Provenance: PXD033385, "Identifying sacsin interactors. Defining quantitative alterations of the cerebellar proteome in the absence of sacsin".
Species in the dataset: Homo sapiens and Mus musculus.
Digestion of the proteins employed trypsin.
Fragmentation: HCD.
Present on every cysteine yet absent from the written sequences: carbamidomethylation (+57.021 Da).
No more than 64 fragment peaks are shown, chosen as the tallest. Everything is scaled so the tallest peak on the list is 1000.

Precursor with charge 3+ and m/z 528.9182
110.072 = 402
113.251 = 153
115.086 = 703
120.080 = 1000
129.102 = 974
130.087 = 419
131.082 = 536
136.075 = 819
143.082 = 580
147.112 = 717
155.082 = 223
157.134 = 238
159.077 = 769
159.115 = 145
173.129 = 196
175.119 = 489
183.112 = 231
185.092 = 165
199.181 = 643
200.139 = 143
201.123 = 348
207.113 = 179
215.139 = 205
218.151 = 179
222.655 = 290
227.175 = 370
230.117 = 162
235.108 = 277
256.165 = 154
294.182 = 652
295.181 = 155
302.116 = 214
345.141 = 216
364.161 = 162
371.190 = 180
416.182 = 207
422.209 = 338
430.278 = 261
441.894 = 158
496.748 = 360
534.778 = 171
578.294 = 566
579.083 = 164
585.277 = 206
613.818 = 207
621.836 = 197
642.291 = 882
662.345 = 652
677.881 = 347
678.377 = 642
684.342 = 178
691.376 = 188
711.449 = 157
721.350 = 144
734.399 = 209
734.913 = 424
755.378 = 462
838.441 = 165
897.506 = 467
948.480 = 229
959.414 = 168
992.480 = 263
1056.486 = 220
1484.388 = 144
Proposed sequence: AALDGTPGM[+15.9949]IGYGM[+15.9949]AK
Confidence: 0.99
PTMs: oxidation on M9 and oxidation on M14; Formula: C67H109N17O23S2; Calculated monoisotopic mass: 1583.7324 Da; Bonds covered: 11 of 15; Neutral mass: 1583.733 Da; Residues the ladder does not order: G5-T6, G8-M9, G13-M14
Peak assignments: 129.102 -> y1-H2O, 642.291 -> y6, 136.075 -> immonium Y, 147.112 -> y1, 115.086 -> a2, 143.082 -> b2, 578.294 -> y6-CH4SO, 755.378 -> y7, 130.087 -> y1-NH3, 201.123 -> y2-NH3, 422.209 -> y4, 1056.486 -> y10, 302.116 -> int. PGM[+15.9949], 585.277 -> y5, 691.376 -> y7-CH4SO, 371.190 -> b4, 218.151 -> y2, 959.414 -> y9, 256.165 -> b3, 200.139 -> y2-H2O